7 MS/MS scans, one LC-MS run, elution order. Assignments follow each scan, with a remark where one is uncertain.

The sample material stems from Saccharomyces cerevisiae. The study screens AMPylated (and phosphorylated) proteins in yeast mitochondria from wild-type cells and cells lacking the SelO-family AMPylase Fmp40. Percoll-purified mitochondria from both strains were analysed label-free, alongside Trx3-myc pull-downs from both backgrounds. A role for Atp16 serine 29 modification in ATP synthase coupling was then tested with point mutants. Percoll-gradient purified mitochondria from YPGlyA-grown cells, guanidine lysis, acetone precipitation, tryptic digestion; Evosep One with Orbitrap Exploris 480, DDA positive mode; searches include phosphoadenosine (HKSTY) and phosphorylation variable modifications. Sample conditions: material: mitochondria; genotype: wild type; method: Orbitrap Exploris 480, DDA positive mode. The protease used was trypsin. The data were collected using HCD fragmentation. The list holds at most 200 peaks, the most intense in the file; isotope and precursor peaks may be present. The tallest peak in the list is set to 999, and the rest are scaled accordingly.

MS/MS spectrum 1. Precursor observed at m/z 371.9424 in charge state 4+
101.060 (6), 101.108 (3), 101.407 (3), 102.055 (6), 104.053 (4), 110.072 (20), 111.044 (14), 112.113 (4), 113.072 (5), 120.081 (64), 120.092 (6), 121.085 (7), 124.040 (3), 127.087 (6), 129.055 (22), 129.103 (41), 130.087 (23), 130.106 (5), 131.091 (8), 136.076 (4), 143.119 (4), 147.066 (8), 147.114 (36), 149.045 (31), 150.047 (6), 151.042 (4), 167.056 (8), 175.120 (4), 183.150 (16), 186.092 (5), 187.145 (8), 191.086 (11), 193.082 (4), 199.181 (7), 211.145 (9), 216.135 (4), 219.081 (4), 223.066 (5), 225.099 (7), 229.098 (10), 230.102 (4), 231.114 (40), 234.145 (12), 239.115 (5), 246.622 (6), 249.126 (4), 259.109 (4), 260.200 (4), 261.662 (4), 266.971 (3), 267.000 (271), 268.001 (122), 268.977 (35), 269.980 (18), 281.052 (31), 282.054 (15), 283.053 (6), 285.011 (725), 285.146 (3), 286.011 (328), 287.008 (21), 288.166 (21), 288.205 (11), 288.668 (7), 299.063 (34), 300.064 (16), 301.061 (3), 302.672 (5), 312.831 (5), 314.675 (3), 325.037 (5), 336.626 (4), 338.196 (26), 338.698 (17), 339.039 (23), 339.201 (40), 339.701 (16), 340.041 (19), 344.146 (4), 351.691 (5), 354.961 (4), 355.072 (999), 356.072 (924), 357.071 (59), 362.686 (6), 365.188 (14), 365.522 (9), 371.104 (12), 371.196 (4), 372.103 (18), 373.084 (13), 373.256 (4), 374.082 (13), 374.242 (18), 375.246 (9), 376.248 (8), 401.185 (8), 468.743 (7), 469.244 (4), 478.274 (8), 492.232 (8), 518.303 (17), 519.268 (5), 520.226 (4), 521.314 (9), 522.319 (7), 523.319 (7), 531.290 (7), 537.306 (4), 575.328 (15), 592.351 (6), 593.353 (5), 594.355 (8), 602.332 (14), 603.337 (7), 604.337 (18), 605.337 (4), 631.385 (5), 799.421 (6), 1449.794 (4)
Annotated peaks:
* 147.11 = y1 +K
* 234.15 = y2 +S
* 365.19 = y3 +M
* 478.27 = y4 +L
* 575.33 = y5 +P
* 288.17 = y5 2+
* 799.42 = y7 +SH
* 468.74 = y8 2+ +H
* 312.83 = y8 3+
* 519.27 = y9 2+ +T
* 129.10 = y1-H2O
* 130.09 = y1-NH3
* 216.14 = y2-H2O
* 259.11 = b2-H2O
* 102.06 = a1
* 249.13 = a2
* 101.11 = imm(K)
* 104.05 = imm(M)
* 110.07 = imm(H)
* 120.08 = imm(F)
* 121.09 = imm(F) iso1
* 130.11 = y1-H2O iso1
* 288.67 = y5 2+ iso1
* 469.24 = y8 2+ iso1
Sequences that fit:
- EFLGTHSHPLMSK as its M+1 isotope (leaning)

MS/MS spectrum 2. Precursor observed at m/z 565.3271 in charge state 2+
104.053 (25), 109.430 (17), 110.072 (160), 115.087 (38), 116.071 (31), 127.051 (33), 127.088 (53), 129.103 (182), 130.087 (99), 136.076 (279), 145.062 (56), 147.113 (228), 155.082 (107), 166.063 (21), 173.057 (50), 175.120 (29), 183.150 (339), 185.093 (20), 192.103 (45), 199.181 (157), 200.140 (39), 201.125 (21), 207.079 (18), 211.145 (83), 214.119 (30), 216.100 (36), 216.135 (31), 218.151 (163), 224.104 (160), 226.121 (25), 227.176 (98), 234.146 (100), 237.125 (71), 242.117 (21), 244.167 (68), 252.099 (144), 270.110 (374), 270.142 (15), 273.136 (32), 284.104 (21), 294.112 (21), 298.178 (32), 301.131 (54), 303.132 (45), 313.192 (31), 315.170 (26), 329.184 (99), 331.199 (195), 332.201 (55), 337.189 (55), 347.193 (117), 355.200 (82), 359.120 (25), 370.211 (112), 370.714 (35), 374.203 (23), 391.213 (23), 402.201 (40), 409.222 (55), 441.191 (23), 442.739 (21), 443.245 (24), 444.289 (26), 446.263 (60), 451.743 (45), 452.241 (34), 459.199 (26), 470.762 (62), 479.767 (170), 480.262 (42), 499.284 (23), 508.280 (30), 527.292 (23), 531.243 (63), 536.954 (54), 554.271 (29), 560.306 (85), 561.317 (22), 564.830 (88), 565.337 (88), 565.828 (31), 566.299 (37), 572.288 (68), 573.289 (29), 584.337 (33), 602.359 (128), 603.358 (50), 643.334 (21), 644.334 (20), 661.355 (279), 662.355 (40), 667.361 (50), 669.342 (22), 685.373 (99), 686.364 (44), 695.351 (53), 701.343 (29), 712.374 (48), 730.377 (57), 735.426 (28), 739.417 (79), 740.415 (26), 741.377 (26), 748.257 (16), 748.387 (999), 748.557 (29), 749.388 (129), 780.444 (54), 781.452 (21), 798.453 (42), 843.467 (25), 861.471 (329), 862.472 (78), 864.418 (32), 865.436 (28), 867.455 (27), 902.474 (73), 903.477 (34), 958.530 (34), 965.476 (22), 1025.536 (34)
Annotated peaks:
* 147.11 = y1 +K
* 234.15 = y2 +S
* 331.20 = y3 +P
* 444.29 = y4 +I
* 602.36 = y6 +GT
* 739.42 = y7 +H
* 370.21 = y7 2+
* 902.47 = y8 +Y
* 451.74 = y8 2+
* 508.28 = y9 2+ +L
* 227.18 = b2 +LL
* 527.29 = b4 +YH
* 685.37 = b6 +GT
* 798.45 = b7 +I
* 129.10 = y1-H2O
* 130.09 = y1-NH3
* 216.14 = y2-H2O
* 313.19 = y3-H2O
* 584.34 = y6-H2O
* 442.74 = y8-H2O 2+
* 499.28 = y9-H2O 2+
* 667.36 = b6-H2O
* 780.44 = b7-H2O
* 199.18 = a2
* 564.83 = parent 2+
* 298.18 = int IPS
* 409.22 = int HGTI
* 459.20 = int YHGT
* 110.07 = imm(H)
* 136.08 = imm(Y)
* 332.20 = y3 iso1
* 370.71 = y7 2+ iso1
* 443.25 = y8-H2O 2+ iso1
* 452.24 = y8 2+ iso1
* 565.34 = parent 2+ iso1
* 603.36 = y6 iso1
* 740.42 = y7 iso1
* 781.45 = b7-H2O iso1
* 903.48 = y8 iso1
Sequences that fit:
- LLYHGTIPSK as its M+1 isotope (confident)
Modified residues: none
Monoisotopic mass: 1127.6339 Da

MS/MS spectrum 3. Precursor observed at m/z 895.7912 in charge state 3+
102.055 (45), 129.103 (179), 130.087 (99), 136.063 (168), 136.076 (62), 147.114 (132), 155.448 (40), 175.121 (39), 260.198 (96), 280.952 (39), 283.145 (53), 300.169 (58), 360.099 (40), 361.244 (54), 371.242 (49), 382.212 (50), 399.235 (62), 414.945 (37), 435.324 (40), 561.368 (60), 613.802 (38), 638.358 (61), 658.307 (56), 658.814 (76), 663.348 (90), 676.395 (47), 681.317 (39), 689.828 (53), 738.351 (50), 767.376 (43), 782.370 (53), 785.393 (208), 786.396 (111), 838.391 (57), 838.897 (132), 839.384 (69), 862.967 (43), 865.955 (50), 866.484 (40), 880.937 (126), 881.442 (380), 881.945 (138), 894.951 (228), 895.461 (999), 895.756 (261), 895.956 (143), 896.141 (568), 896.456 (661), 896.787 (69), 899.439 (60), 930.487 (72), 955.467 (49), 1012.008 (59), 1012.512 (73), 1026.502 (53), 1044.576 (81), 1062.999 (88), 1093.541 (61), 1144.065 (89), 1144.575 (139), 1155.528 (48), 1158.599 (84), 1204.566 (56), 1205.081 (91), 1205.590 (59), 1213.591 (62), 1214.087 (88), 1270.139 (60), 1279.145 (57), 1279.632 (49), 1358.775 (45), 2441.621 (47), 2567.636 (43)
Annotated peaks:
* 147.11 = y1 +K
* 260.20 = y2 +I
* 361.24 = y3 +T
* 561.37 = y5 +TV
* 676.40 = y6 +N[+0.9840]
* 1044.58 = y9 +PDR
* 1158.60 = y10 +N
* 865.96 = y16 2+
* 930.49 = y17 2+ +E
* 1012.01 = y18 2+ +Y
* 1093.54 = y19 2+ +Y
* 1144.07 = y20 2+ +T
* 1279.15 = y23 2+ +GNV
* 300.17 = b3 +KGN
* 399.24 = b4 +V
* 663.35 = b6 +TY
* 955.47 = b8 +YE
* 1026.50 = b9 +A
* 1155.53 = b10 +E
* 613.80 = b11 2+ +A
* 1063.00 = b19 2+
* 1213.59 = b22 2+ +TVT
* 1270.14 = b23 2+ +I
* 129.10 = y1-H2O
* 130.09 = y1-NH3
* 283.15 = b3-NH3
* 382.21 = b4-NH3
* 1204.57 = b22-H2O 2+
* 1205.08 = b22-NH3 2+
* 371.24 = a4
* 102.06 = imm(E)
* 136.08 = imm(Y)
* 1012.51 = y18 2+ iso1
* 1144.58 = y20 2+ iso1
* 1205.59 = b22-NH3 2+ iso1
* 1214.09 = b22 2+ iso1
Sequences that fit:
- KGNVTYYEAEATSINPDRN[+0.9840]TVTIK (confident)
Modified residues: deamidation on N19
Monoisotopic mass: 2684.3293 Da

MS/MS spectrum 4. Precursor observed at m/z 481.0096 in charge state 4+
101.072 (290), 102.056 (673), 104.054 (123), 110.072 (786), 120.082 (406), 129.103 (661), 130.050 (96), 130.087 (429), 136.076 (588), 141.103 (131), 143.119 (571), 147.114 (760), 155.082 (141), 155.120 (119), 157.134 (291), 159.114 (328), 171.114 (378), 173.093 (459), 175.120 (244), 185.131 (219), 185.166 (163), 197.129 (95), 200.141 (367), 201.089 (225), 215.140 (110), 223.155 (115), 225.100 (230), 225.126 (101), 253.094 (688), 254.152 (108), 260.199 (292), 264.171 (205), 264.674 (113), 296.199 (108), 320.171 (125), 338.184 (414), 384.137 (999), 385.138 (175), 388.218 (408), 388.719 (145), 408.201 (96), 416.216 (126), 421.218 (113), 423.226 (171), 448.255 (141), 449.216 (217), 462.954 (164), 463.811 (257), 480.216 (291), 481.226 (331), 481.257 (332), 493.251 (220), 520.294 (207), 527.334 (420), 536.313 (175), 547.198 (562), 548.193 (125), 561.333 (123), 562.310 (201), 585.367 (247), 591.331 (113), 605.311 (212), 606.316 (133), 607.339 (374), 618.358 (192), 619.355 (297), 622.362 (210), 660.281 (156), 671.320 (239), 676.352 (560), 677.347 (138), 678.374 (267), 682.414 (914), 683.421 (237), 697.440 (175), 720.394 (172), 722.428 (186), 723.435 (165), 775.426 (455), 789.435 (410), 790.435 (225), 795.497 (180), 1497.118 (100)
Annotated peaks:
* 147.11 = y1 +K
* 260.20 = y2 +L
* 585.37 = y5 +PEV
* 682.41 = y6 +P
* 795.50 = y7 +L
* 253.09 = b2 +DH
* 384.14 = b3 +M
* 547.20 = b4 +Y
* 660.28 = b5 +L
* 129.10 = y1-H2O
* 130.09 = y1-NH3
* 622.36 = y11-NH3 2+
* 225.10 = a2
* 320.17 = int LSH-H2O
* 338.18 = int LSH
* 423.23 = int PPEV
* 536.31 = int PPEVL
* 101.07 = imm(Q)
* 102.06 = imm(E)
* 104.05 = imm(M)
* 110.07 = imm(H)
* 136.08 = imm(Y)
* 385.14 = b3 iso1
* 683.42 = y6 iso1
Sequences that fit:
- DHMYLQLSHLPPEVLK as its M+1 isotope (confident)
Modified residues: none
Monoisotopic mass: 1918.9975 Da

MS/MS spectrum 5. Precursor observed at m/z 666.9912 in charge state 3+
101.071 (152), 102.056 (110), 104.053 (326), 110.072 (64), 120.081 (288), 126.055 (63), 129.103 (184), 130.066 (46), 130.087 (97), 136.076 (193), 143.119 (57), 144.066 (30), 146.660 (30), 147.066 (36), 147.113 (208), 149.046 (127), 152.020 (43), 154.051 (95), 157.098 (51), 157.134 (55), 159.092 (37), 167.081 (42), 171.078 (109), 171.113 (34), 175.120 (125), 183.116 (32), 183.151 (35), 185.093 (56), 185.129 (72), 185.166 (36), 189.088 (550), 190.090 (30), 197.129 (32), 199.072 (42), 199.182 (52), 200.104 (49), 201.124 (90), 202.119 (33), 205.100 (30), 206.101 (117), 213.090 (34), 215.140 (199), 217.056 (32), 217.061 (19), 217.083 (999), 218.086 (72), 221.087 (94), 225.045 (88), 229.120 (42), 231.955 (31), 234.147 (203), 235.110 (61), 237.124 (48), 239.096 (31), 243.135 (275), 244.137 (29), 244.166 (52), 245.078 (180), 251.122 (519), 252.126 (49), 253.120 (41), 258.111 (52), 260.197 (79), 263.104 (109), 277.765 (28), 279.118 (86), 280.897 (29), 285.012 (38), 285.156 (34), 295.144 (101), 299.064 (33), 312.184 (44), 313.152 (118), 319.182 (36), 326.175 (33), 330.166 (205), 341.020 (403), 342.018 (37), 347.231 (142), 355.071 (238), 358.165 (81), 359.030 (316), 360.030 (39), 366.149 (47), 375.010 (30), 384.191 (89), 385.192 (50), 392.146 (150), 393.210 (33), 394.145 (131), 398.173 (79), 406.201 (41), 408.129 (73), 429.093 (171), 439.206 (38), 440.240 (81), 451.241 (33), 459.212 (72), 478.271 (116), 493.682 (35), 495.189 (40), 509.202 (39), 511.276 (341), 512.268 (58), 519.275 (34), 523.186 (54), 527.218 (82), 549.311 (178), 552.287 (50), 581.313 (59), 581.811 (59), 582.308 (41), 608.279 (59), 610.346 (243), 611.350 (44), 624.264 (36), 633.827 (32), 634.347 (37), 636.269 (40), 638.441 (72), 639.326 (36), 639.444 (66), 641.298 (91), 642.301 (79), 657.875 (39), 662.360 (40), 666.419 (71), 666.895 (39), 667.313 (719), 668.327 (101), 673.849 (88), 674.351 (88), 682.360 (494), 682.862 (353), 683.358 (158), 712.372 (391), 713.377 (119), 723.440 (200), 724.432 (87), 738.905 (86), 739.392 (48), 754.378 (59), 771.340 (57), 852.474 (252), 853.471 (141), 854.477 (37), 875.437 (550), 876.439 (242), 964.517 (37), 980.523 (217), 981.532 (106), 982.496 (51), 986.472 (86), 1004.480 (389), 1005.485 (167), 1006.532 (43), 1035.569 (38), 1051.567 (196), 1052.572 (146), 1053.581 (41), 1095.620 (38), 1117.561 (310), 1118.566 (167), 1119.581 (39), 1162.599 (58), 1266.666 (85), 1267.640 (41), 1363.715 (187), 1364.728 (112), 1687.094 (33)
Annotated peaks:
* 175.12 = y1 +R
* 312.18 = y2 +H
* 440.24 = y3 +Q
* 511.28 = y4 +A
* 610.35 = y5 +V
* 852.47 = y7 +EL
* 980.52 = y8 +Q
* 1051.57 = y9 +A
* 1266.67 = y11 +SQ
* 1363.72 = y12 +P
* 682.36 = y12 2+
* 738.91 = y13 2+ +L
* 279.12 = b2 +MF
* 394.15 = b3 +D
* 523.19 = b4 +E
* 636.27 = b5 +L
* 1162.60 = y10-NH3
* 581.31 = y10-H2O 2+
* 581.81 = y10-NH3 2+
* 673.85 = y12-NH3 2+
* 251.12 = a2
* 366.15 = a3
* 608.28 = a5
* 295.14 = int PSQ-H2O
* 313.15 = int PSQ
* 358.17 = int DEL
* 384.19 = int PSQA
* 392.15 = int FDE
* 641.30 = int PSQAQE
* 101.07 = imm(Q)
* 102.06 = imm(E)
* 104.05 = imm(M)
* 110.07 = imm(H)
* 120.08 = imm(F)
* 252.13 = a2 iso1
* 385.19 = int PSQA iso1
* 582.31 = y10-NH3 2+ iso1
* 611.35 = y5 iso1
* 674.35 = y12-NH3 2+ iso1
* 682.86 = y12 2+ iso1
* 853.47 = y7 iso1
* 854.48 = y7 iso2
* 981.53 = y8 iso1
* 1052.57 = y9 iso1
* 1053.58 = y9 iso2
* 1364.73 = y12 iso1
Sequences that fit:
- MFDELPSQAQELVAQHR (fairly confident)
Modified residues: none
Monoisotopic mass: 1997.9629 Da
Specificity: one end was not made by the enzyme

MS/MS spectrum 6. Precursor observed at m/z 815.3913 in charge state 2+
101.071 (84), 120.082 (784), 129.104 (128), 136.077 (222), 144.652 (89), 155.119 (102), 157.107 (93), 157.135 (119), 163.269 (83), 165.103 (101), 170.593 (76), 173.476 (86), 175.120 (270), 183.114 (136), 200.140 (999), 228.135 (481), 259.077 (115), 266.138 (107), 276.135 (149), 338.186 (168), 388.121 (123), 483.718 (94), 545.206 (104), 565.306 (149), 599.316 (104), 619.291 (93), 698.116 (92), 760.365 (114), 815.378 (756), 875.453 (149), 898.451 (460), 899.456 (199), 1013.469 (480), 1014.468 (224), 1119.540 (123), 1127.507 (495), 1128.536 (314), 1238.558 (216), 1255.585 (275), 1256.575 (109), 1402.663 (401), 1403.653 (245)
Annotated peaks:
* 175.12 = y1 +R
* 338.19 = y2 +Y
* 565.31 = y4 +NI
* 898.45 = y7 +GFE
* 1013.47 = y8 +N[+0.9840]
* 1127.51 = y9 +N
* 1255.59 = y10 +Q
* 1402.66 = y11 +F
* 228.14 = b2 +NI
* 1238.56 = y10-NH3
* 619.29 = y10-H2O 2+
* 200.14 = a2
* 276.14 = int FQ
* 101.07 = imm(Q)
* 120.08 = imm(F)
* 136.08 = imm(Y)
* 899.46 = y7 iso1
* 1014.47 = y8 iso1
Sequences that fit:
- NIFQNN[+0.9840]GFENIYR (confident)
Modified residues: deamidation on N6
Monoisotopic mass: 1628.7583 Da

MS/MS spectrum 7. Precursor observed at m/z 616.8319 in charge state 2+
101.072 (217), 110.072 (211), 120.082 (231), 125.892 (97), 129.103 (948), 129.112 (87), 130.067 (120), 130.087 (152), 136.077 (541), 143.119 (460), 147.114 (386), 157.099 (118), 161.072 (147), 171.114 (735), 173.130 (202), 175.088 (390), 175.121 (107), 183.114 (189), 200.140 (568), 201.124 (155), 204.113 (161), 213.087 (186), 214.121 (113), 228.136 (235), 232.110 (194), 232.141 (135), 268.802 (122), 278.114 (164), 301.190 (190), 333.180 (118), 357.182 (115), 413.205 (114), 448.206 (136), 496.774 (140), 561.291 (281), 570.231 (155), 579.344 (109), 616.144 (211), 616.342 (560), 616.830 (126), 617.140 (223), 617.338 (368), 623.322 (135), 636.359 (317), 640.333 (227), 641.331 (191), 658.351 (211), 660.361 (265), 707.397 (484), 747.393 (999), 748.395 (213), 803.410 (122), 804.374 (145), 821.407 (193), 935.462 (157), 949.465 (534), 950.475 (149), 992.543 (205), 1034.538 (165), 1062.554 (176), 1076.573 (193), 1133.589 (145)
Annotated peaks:
* 147.11 = y1 +K
* 333.18 = y3 +AD
* 448.21 = y4 +D
* 561.29 = y5 +L
* 660.36 = y6 +V
* 747.39 = y7 +S
* 949.47 = y8 +W[+15.9949]
* 1062.55 = y9 +L
* 1133.59 = y10 +A
* 171.11 = b2 +VA
* 129.10 = y1-H2O
* 130.09 = y1-NH3
* 143.12 = a2
* 616.83 = parent 2+
* 748.40 = y7 iso1
* 950.48 = y8 iso1
Sequences that fit:
- VALW[+15.9949]SVLDADK (fairly confident)
Modified residues: oxidation on W4
Monoisotopic mass: 1231.6449 Da